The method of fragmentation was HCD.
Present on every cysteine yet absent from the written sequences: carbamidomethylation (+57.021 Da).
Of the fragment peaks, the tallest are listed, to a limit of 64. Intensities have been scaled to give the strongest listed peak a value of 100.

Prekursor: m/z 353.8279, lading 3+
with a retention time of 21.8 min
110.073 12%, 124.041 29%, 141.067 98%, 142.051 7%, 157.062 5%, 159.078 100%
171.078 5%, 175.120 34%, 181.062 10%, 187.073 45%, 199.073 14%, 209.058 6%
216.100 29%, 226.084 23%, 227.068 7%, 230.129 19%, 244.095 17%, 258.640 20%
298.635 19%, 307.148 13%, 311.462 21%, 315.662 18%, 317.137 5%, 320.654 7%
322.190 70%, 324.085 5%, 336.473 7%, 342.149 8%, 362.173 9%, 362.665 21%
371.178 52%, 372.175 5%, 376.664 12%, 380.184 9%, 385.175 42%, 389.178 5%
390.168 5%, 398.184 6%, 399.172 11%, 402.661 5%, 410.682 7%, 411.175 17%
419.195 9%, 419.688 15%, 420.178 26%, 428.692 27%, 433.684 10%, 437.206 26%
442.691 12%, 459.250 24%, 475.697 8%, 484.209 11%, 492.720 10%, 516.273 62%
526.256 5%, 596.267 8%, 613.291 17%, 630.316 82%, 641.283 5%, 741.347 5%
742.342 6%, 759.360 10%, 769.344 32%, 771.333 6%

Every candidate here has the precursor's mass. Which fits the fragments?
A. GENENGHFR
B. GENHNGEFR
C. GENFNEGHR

Candidate A.

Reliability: 99%
Ion assignments: 110.073 = immonium H, 159.078 = a2, 175.120 = y1, 187.073 = b2, 216.100 = int. EN-28, 226.084 = int. EN-18, 230.129 = y3^2, 244.095 = int. EN, 258.640 = y4^2, 307.148 = y5-17^2, 315.662 = y5^2, 322.190 = y2, 371.178 = y6-18^2, 380.184 = y6^2, 428.692 = y7-17^2, 437.206 = y7^2, 459.250 = y3, 492.720 = y8-18^2, 516.273 = y4, 613.291 = y5-17, 630.316 = y5, 741.347 = y6-18, 759.360 = y6